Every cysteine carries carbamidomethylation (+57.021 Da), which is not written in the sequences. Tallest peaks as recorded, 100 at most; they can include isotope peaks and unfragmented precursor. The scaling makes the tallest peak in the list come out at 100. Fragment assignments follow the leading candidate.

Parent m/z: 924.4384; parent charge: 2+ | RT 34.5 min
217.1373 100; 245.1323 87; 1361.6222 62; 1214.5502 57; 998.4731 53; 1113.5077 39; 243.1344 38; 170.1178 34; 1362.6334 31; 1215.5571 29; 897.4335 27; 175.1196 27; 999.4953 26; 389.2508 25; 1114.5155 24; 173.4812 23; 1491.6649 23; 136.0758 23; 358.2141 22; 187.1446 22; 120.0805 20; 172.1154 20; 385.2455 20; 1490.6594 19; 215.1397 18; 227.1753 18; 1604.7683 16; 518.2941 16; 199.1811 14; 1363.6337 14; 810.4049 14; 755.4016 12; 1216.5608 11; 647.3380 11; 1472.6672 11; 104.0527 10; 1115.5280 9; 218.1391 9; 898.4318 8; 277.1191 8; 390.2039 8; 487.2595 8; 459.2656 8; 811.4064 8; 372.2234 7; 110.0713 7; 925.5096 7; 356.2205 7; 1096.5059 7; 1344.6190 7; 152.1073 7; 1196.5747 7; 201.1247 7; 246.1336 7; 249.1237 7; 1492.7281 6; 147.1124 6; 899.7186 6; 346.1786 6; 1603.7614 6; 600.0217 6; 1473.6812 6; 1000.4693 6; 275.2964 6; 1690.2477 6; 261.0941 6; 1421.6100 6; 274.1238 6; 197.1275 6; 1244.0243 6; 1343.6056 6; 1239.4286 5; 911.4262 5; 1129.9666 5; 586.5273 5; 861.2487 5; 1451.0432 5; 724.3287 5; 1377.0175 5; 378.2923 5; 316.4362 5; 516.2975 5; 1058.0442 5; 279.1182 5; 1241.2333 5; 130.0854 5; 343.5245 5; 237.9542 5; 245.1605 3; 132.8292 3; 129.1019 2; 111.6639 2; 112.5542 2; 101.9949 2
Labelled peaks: 104.0527: immonium M; 120.0805: immonium F; 136.0758: immonium Y; 175.1196: y1; 199.1811: int LL-CO; 215.1397: int LE-CO; 217.1373: a2; 218.1391: a2 iso1; 227.1753: int LL; 243.1344: int LE; 245.1323: b2; 246.1336: b2 iso1; 249.1237: int FT; 277.1191: int EF; 356.2205: int LLE; 358.2141: b3; 372.2234: y2-NH3; 389.2508: y2; 390.2039: int LEF; 459.2656: a4; 487.2595: b4; 518.2941: y3; 647.3380: y4; 810.4049: y5; 811.4064: y5 iso1; 897.4335: y6; 898.4318: y6 iso1; 998.4731: y7; 1113.5077: y8; 1114.5155: y8 iso1; 1115.5280: y8 iso2; 1214.5502: y9; 1215.5571: y9 iso1; 1216.5608: y9 iso2; 1343.6056: y10-H2O; 1344.6190: y10-H2O iso1; 1361.6222: y10; 1362.6334: y10 iso1; 1363.6337: y10 iso2; 1472.6672: y11-H2O; 1473.6812: y11-H2O iso1; 1490.6594: y11; 1491.6649: y11 iso1; 1603.7614: y12
Interpretation: MLLEFTDTSYEEK(hib)R [90%]
Molecular formula: C81H126N18O29S; Theoretical neutral mass: 1846.8659 Da; Share of listed intensity explained: 71%; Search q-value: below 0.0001; From protein: Glutathione S-transferase Mu 5 (Gstm5, P48774)

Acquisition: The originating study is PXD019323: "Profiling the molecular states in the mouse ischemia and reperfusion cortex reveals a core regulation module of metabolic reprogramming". Taxon: Mus musculus. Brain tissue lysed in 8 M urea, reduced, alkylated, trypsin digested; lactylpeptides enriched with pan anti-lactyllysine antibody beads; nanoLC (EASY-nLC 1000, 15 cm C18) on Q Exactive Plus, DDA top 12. Digestion protease: trypsin. Data were collected with HCD fragmentation on Q Exactive Plus.